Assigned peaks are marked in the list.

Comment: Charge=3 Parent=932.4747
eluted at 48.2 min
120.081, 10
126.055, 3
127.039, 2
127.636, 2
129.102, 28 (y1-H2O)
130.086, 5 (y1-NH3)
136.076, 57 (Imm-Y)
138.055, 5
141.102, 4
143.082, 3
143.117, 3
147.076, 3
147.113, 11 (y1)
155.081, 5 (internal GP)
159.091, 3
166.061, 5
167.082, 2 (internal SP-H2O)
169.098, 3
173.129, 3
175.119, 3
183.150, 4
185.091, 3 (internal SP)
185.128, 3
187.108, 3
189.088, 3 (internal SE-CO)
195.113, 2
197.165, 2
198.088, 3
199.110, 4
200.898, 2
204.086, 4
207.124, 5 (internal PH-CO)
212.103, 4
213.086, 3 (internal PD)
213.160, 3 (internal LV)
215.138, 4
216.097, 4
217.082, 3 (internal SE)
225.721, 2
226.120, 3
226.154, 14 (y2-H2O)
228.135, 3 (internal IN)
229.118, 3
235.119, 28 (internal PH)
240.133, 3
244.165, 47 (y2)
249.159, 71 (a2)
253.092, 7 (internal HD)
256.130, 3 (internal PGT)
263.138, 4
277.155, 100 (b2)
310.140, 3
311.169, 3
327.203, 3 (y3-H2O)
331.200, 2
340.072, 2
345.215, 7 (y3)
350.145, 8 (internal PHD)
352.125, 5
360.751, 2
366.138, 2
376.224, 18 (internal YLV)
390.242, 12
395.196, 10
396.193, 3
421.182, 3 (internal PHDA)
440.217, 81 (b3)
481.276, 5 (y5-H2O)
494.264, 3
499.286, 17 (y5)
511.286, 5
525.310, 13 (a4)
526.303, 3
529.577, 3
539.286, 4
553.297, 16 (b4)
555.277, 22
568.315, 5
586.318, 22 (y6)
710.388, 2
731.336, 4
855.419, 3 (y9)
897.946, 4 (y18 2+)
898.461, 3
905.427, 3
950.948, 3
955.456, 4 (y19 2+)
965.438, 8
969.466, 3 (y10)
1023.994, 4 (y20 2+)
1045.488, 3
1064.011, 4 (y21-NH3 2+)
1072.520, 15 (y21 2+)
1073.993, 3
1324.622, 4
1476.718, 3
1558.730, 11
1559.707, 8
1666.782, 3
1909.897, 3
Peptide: YIYLVPHDASETARPINGPDSPGTPK
Conf.: secure
Could also be: none
Modifications: none | Error: +3.5 ppm | Intensity explained: 71% | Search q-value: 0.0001 | Precursor neutral mass: 2794.402 Da | Peptide ends: one end was not made by the enzyme | Residues the ladder does not order: Y1-I2, A9-I16, G18-D20, P22-G23

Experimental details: The digest was prepared with trypsin. Source instrument: Q Exactive HF.